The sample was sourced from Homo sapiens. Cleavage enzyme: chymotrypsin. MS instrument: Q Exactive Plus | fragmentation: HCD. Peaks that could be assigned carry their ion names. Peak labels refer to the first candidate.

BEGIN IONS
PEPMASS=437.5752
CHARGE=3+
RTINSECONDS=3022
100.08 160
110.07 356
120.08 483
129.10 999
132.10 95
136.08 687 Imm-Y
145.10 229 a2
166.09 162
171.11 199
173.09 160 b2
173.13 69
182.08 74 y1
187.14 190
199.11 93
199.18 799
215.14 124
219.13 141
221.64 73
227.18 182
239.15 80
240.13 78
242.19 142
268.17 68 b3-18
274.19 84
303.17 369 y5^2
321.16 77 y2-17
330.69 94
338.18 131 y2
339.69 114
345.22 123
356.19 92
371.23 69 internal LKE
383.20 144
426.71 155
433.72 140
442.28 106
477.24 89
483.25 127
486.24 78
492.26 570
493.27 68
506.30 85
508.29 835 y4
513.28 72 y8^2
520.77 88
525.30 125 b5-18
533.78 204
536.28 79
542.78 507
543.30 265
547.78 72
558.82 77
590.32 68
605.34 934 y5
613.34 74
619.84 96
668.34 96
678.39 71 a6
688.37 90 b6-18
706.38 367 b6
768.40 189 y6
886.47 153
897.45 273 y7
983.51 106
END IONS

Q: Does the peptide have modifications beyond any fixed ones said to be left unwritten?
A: No.

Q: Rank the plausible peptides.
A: ATLKEYPAVRY - confident

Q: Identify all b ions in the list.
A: b2 and b6.

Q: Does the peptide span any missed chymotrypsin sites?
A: Total missed: 1 (after L3).

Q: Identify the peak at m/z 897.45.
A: The peak at m/z 897.45 comes from y7, that is, the last 7 residues (EYPAVRY), charge 1+.

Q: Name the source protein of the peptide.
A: Syntaxin-binding protein 1 (STXBP1, P61764), residues 181 to 191.